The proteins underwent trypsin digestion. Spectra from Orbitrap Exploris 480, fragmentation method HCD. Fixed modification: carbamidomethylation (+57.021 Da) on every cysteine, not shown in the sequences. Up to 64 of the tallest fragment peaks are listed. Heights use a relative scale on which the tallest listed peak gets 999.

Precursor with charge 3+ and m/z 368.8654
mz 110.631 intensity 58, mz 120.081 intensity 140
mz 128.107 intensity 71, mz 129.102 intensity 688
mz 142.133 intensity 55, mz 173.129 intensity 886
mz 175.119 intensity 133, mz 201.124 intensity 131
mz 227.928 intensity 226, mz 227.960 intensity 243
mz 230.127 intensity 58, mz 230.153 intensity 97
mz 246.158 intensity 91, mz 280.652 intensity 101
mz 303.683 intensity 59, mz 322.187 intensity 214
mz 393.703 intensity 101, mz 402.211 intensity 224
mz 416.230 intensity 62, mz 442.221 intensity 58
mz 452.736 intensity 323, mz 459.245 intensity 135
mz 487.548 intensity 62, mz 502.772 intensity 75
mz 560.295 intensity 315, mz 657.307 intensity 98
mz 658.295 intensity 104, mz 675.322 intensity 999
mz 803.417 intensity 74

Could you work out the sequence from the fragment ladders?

Converting the precursor at m/z 368.8654 (3+) to neutral mass gives 1103.574 Da.

y ladder from the C-terminus, baseline water + proton = 19.018:
y1 175.119: +156.101 = R
y2 322.187: +147.068 = F
y3 459.245: +137.058 = H
y4 560.295: +101.050 = T
y5 675.322: +115.027 = D
y6 803.417: +128.095 = K
Going from the last y ion to the whole peptide (MH+): 301.16 = a gap of unknown composition

Together the steps give [301.16]KDTHFR, with each open stretch written as its mass.

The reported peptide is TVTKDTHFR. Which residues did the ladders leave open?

The gap of 301.16 is TVT, calculated 301.164.
Peptide mass: 1103.572 Da (calculated).

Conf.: very strong
Matched peaks:
  175.119 y1
  322.187 y2
  459.245 y3
  230.127 y3++
  560.295 y4
  280.652 y4++
  675.322 y5
  803.417 y6
  402.211 y6++
  452.736 y7++
  201.124 b2
  442.221 y3-NH3
  657.307 y5-H2O
  658.295 y5-NH3
  173.129 a2
  120.081 immonium F